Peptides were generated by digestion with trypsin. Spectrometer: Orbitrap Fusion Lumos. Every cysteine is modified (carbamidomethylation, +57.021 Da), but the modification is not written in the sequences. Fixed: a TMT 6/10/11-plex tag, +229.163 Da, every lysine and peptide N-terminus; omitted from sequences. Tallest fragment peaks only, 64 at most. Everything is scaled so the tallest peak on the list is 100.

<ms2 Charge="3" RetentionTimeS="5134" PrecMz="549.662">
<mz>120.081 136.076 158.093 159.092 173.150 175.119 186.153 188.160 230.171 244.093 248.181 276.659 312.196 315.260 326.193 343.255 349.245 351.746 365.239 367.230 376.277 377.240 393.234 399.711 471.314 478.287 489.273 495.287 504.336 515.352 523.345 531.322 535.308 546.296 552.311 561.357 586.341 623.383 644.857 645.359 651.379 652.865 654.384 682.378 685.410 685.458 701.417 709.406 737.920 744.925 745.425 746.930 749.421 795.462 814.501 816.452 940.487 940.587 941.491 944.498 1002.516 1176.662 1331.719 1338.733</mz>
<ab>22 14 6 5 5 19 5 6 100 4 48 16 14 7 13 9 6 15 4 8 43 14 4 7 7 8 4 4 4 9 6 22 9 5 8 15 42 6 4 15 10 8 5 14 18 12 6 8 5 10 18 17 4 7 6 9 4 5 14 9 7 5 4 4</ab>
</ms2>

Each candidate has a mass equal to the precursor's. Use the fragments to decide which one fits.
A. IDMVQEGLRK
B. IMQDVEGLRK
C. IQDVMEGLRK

It's C: IQDVMEGLRK. Matches among the b and y ions: 6 for A, 6 for B and 11 for C.

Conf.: very strong
Explained peaks: tag ion (230.171), a1 (315.260), b1 (343.255), y4^2+ (351.746), y1 (376.277), b2 (471.314), y2-NH3 (515.352), y7^2+ (531.322), b3 (586.341), y9^2+ (652.865), b4 (685.410), y4-NH3 (685.458), y5-NH3 (814.501), b5 (816.452), b7 (1002.516), y8 (1176.662)